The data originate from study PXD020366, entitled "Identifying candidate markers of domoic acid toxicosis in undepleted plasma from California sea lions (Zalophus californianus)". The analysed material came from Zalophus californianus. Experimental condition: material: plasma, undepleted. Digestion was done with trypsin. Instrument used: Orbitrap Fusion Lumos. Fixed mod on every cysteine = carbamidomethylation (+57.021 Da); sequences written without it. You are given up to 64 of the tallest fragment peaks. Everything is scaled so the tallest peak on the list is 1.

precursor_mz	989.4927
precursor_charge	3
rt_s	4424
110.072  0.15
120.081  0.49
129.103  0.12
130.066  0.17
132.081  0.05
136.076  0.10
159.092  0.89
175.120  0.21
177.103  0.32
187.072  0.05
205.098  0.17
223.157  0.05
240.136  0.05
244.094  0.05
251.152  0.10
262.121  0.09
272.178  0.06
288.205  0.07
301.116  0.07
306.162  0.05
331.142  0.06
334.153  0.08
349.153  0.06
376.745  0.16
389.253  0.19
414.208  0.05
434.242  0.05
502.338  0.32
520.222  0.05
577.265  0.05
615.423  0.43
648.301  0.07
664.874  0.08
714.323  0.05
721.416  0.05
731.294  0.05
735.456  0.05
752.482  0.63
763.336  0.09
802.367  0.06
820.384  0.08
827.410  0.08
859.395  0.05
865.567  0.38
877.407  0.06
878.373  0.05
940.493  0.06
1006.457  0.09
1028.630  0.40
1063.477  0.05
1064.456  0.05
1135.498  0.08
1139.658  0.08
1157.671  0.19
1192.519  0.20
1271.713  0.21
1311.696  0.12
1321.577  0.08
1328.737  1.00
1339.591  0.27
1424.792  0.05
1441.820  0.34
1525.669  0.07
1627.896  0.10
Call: GFGSLDDKGEGEFWLGNEYLHLLTLR
Match probability: 0.99
Competing matches: none found
Calculated monoisotopic mass: 2965.4610 Da
Mass error: -1.6 ppm
Intensity explained: 87%
Cleavages seen: 22 of 25
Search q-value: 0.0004
Protein match: Fibrinogen alpha chain (FGA, A0A6J2DLB9)
Position in protein: 702-727
Order taken from the database: G1-F2, L5-D6, D7-K8
Interpreted peaks:
1328.737: y_11
159.092: W immonium
752.482: y_6
120.081: F immonium
615.423: y_5
1028.630: y_8
865.567: y_7
1441.820: y_12
177.103: a_2
502.338: y_4
1339.591: b_13
1271.713: y_10
175.120: y_1
1192.519: b_12
389.253: y_3
1157.671: y_9
205.098: b_2
376.745: y_6++
110.072: H immonium
136.076: Y immonium
1627.896: y_13
251.152: int LH
1006.457: b_10
763.336: b_14++
262.121: b_3
820.384: b_8
1321.577: b_13-H2O
664.874: y_11++
1139.658: y_9-H2O
288.205: y_2
301.116: int GNE
1525.669: b_14
349.153: b_4
331.142: b_4-H2O
877.407: b_9
244.094: int NE
1063.477: b_11
520.222: int GEFW
1424.792: y_12-NH3
187.072: int GE
721.416: y_12++
577.265: b_6
735.456: y_6-NH3
859.395: b_9-H2O
223.157: int LH-CO